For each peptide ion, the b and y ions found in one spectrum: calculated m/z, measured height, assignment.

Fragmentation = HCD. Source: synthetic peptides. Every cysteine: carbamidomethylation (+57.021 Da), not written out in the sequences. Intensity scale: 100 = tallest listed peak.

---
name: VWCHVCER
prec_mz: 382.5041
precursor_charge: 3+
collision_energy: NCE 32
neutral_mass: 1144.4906
masses: [175.119, 286.155, 304.162, 350.663, 421.675, 430.679, 464.192, 523.718, 563.261, 700.320, 860.350]
heights: [58, 7, 11, 67, 13, 48, 69, 10, 100, 84, 32]
assignment: ["y1", "b2", "y2", "y5++", "b6++", "y6++", "y3", "y7++", "y4", "y5", "y6"]

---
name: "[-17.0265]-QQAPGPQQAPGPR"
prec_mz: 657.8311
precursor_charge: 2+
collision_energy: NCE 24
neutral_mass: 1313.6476
masses: [240.098, 311.135, 408.188, 425.730, 426.246, 465.209, 497.283, 502.767, 538.286, 625.342, 850.453, 889.416, 907.474, 1004.527]
heights: [3, 4, 1, 3, 11, 2, 4, 100, 11, 16, 4, 3, 2, 5]
assignment: ["b2", "b3", "b4", "y8++", "y4", "b5", "y5", "y10++", "y11++", "y6", "y8", "b9", "y9", "y10"]

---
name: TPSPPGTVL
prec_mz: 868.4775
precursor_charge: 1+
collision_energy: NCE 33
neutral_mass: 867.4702
masses: [199.108, 286.140, 383.193, 486.292, 537.267, 583.345, 638.314, 670.377, 737.383, 767.430]
heights: [5, 2, 5, 11, 2, 100, 4, 5, 4, 2]
assignment: ["b2", "b3", "b4", "y5", "b6", "y6", "b7", "y7", "b8", "y8"]

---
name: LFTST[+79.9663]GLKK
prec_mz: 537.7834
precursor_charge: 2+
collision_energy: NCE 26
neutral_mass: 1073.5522
masses: [147.113, 261.160, 275.208, 362.207, 388.292, 407.707, 445.313, 481.241, 626.327, 713.359, 814.407, 928.454, 961.475]
heights: [11, 42, 6, 7, 3, 11, 11, 26, 1, 12, 100, 1, 21]
assignment: ["y1", "b2", "y2", "b3", "y3", "y7++", "y4", "y8++", "y5", "y6", "y7", "b8", "y8"]

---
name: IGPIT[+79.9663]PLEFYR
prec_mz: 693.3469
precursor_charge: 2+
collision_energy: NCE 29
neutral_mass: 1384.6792
masses: [171.113, 175.119, 268.166, 338.182, 381.250, 485.251, 608.294, 614.293, 636.805, 727.377, 824.430, 1005.444, 1118.528]
heights: [4, 6, 18, 7, 5, 13, 97, 10, 43, 5, 100, 14, 7]
assignment: ["b2", "y1", "b3", "y2", "b4", "y3", "y9++", "y4", "y10++", "y5", "y6", "y7", "y8"]

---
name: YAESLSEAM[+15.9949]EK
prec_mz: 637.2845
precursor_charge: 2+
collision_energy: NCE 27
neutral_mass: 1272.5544
masses: [147.113, 235.108, 276.155, 355.655, 364.150, 412.197, 423.191, 451.182, 455.713, 494.228, 520.234, 555.753, 564.266, 623.271, 651.298, 710.303, 823.387, 910.419, 1039.461, 1110.498]
heights: [3, 100, 4, 1, 29, 2, 12, 14, 1, 23, 5, 2, 5, 22, 1, 100, 33, 64, 65, 21]
assignment: ["y1", "b2", "y2", "y6++", "b3", "y7++", "y3", "b4", "y8++", "y4", "y9++", "y10++", "b5", "y5", "b6", "y6", "y7", "y8", "y9", "y10"]

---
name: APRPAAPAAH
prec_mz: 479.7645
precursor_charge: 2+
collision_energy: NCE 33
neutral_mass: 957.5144
masses: [156.077, 169.097, 227.114, 298.151, 325.198, 331.193, 366.711, 395.204, 466.241, 493.288, 564.325, 634.331, 661.378, 732.415, 803.452]
heights: [100, 1, 18, 2, 6, 6, 3, 8, 1, 2, 21, 5, 2, 26, 58]
assignment: ["y1", "b2", "y2", "y3", "b3", "b7++", "b8++", "y4", "y5", "b5", "b6", "y7", "b7", "b8", "b9"]

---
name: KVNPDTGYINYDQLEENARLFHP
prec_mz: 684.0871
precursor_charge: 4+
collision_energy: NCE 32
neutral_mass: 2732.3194
masses: [116.071, 228.171, 253.130, 257.145, 342.214, 400.198, 427.735, 438.217, 492.257, 494.759, 551.780, 554.293, 556.778, 613.320, 633.312, 655.341, 677.349, 712.362, 734.863, 811.396, 816.394, 854.463, 873.416, 875.426, 929.958, 983.506, 988.510, 1102.553, 1112.548, 1353.691]
heights: [31, 5, 23, 3, 19, 3, 3, 3, 8, 3, 3, 11, 17, 19, 5, 6, 34, 72, 45, 5, 45, 6, 42, 100, 6, 9, 17, 17, 11, 3]
assignment: ["y1", "b2", "y2", "y4++", "b3", "y3", "y7++", "b8++", "y8++", "b9++", "b10++", "b5", "y9++", "y10++", "b11++", "b6", "y11++", "b7", "y12++", "b14++", "y13++", "y7", "y14++", "b8", "y15++", "y8", "b9", "b10", "y9", "y11"]

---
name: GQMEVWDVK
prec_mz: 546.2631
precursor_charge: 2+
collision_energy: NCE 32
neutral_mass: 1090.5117
masses: [147.113, 186.087, 246.181, 317.128, 361.208, 446.170, 453.723, 545.239, 547.287, 646.356, 775.398, 906.439]
heights: [20, 100, 49, 7, 27, 3, 1, 1, 46, 39, 36, 63]
assignment: ["y1", "b2", "y2", "b3", "y3", "b4", "y7++", "b5", "y4", "y5", "y6", "y7"]

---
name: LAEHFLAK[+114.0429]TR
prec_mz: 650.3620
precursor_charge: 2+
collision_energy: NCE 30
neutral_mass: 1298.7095
masses: [175.119, 185.128, 276.167, 314.171, 451.230, 493.780, 518.305, 558.301, 589.342, 593.820, 598.298, 702.426, 711.382, 782.420, 849.494, 986.553, 1024.557, 1115.596]
heights: [16, 15, 9, 5, 27, 81, 15, 24, 47, 35, 25, 70, 12, 4, 100, 26, 6, 8]
assignment: ["y1", "b2", "y2", "b3", "b4", "y7++", "y3", "y8++", "y4", "y9++", "b5", "y5", "b6", "b7", "y6", "y7", "b8", "y8"]

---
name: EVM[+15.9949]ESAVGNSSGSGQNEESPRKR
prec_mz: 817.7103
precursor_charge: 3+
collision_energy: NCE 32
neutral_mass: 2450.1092
masses: [175.119, 229.118, 322.204, 376.154, 600.808, 643.400, 672.834, 716.350, 759.866, 816.888, 845.399, 894.933, 930.451, 973.967, 1038.489, 1112.006]
heights: [5, 4, 3, 6, 2, 4, 4, 7, 16, 11, 100, 56, 38, 43, 28, 15]
assignment: ["y1", "b2", "y5++", "b3", "y10++", "y5", "y12++", "y13++", "y14++", "y15++", "y16++", "y17++", "y18++", "y19++", "y20++", "y21++"]

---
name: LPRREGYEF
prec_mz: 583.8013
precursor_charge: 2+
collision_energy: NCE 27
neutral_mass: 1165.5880
masses: [166.086, 295.129, 326.698, 355.209, 367.245, 436.741, 478.733, 501.262, 523.346, 527.259, 800.357]
heights: [19, 5, 20, 4, 3, 9, 17, 100, 4, 17, 7]
assignment: ["y1", "y2", "b5++", "b6++", "b3", "b7++", "y7++", "b8++", "b4", "y8++", "y6"]